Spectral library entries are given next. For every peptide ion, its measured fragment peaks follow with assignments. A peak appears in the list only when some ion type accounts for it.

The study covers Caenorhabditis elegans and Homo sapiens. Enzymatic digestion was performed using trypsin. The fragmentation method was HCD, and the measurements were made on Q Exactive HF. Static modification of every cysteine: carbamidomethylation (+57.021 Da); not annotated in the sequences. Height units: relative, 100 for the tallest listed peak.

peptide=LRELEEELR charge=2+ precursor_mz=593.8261
- 84.045/13 Imm-E-H2O
- 86.097/100 Imm-L/I
- 102.056/14 Imm-E
- 112.087/6 Imm-R-NH3
- 158.093/12 y(1)-NH3
- 175.119/55 y(1)
- 253.166/16 b(2)-NH3
- 270.192/7 b(2)
- 271.177/5 y(2)-NH3
- 288.203/49 y(2)
- 382.208/7 b(3)-NH3
- 417.246/6 y(3)
- 528.772/6 y(8)-NH3++
- 537.280/6 y(8)++
- 546.288/7 y(4)
- 585.308/5 parent-NH3++
- 641.363/6 b(5)
- 675.333/7 y(5)
- 770.403/10 b(6)
- 788.415/5 y(6)
- 899.449/29 b(7)
- 917.458/14 y(7)
- 1056.534/5 y(8)-NH3
Confidence: 99%

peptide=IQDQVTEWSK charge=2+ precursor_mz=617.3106
- 86.097/100 Imm-L/I
- 101.071/8 Imm-Q
- 102.056/5 Imm-E
- 129.103/14 y(1)-H2O
- 130.087/7 y(1)-NH3
- 147.113/16 y(1)
- 159.092/7 Imm-W
- 214.157/3 a(2)
- 216.134/2 y(2)-H2O
- 225.123/13 b(2)-NH3
- 234.145/14 y(2)
- 242.150/23 b(2)
- 343.163/6 int DQV
- 372.150/2 int QDQ
- 420.224/21 y(3)
- 471.220/3 int QDQV
- 549.270/10 y(4)
- 551.760/13 y(9)-H2O++
- 632.307/2 y(5)-H2O
- 650.316/20 y(5)
- 749.387/10 y(6)
- 860.425/5 y(7)-NH3
- 877.439/6 y(7)
- 992.470/22 y(8)
- 1103.510/6 y(9)-NH3
- 1120.531/5 y(9)
Confidence: 99%